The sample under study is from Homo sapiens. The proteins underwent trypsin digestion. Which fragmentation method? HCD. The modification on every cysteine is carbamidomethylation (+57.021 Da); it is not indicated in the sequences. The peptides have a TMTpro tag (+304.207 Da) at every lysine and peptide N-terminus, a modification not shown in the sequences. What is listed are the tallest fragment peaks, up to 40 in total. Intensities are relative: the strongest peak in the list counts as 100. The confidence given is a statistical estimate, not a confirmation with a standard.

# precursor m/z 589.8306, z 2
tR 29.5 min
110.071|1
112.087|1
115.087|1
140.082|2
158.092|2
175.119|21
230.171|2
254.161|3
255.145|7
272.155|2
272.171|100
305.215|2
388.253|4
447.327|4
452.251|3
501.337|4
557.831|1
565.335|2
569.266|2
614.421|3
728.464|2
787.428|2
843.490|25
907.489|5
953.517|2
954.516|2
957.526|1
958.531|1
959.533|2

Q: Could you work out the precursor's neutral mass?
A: Neutral mass: 1177.647 Da; formula: (m/z − 1.00728) × 2.

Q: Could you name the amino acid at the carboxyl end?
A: R, arginine.

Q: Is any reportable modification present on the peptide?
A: Yes. Modification list: oxidation on M1.

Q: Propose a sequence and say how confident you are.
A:
1. M(+15.99)IINDPR	strong

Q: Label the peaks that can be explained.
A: 112.087: imm. R-17 | 158.092: y1-17 | 175.119: y1 | 254.161: y2-18 | 255.145: y2-17 | 272.171: y2 | 305.215: intact tag | 452.251: b1 | 501.337: b2-64 | 557.831: p-64^2 | 565.335: b2 | 614.421: b3-64 | 728.464: b4-64 | 843.490: b5-64 | 907.489: b5

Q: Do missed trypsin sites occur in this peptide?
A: None were missed.

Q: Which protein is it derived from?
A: Pre-mRNA-processing factor 40 homolog A (PRPF40A, O75400), residues 421 to 427.